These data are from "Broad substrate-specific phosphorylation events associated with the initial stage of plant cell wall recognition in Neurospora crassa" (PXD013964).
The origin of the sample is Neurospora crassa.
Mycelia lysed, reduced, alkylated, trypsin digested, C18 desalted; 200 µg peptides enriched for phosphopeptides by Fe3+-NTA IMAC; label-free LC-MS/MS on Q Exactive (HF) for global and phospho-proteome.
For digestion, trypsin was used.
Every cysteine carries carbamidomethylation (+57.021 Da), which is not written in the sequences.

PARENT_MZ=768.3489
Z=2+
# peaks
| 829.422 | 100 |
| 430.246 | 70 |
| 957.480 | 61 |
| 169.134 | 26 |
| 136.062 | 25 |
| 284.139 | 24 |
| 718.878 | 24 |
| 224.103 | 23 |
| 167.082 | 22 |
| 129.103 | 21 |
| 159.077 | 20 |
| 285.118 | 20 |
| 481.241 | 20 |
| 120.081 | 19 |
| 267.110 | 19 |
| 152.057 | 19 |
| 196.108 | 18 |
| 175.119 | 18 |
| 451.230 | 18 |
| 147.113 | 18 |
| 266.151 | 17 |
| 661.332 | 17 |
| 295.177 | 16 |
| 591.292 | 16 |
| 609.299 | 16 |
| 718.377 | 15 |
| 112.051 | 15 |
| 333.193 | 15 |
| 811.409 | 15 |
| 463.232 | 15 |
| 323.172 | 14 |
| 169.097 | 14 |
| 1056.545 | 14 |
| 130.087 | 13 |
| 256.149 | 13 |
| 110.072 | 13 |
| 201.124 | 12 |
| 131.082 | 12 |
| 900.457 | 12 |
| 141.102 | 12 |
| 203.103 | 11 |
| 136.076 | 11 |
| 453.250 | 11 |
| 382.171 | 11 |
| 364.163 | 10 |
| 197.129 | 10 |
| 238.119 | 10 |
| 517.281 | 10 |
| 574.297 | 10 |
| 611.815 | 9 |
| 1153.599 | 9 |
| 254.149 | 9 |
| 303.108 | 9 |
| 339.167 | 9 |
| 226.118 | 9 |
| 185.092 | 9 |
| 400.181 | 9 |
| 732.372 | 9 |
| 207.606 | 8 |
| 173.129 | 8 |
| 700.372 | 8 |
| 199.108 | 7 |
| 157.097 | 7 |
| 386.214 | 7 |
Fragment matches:
147.113	y1 +K
333.193	y2 +W
430.246	y3 +P
517.281	y4 +S
574.297	y5 +G
661.332	y6 +S
732.372	y7 +A
829.422	y8 +P
900.457	y9 +A
957.480	y10 +G
1056.545	y11 +V
1153.599	y12 +P
159.077	b2 +GT
129.103	y1-H2O
130.087	y1-NH3
811.409	y8-H2O
611.815	y13-H3PO4++
285.118	b4-H3PO4
382.171	b5-H3PO4
481.241	b6-H3PO4
609.299	b8-H3PO4
131.082	a2
141.102	int(AP-CO)
157.097	int(VG)
167.082	int(SP-H2O)
169.097	int(AP)
169.134	int(PV-CO)
185.092	int(SP)
197.129	int(PV)
226.118	int(GAP)
254.149	int(PVG)
284.139	int(PW)
400.181	int(PASGS)
Putative peptide: GTGS[Phospho]PVGAPASGSPWK
Confidence: confident
Also possible: none found
Modified residues: phosphorylation on S4
Chemical formula: C64H99N18O24P
Precursor error: +1.0 ppm
Intensity explained: 60%
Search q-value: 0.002
From protein: GYF domain-containing protein (NCU09657, Q7S266)
Peptide ends: one end was not made by the enzyme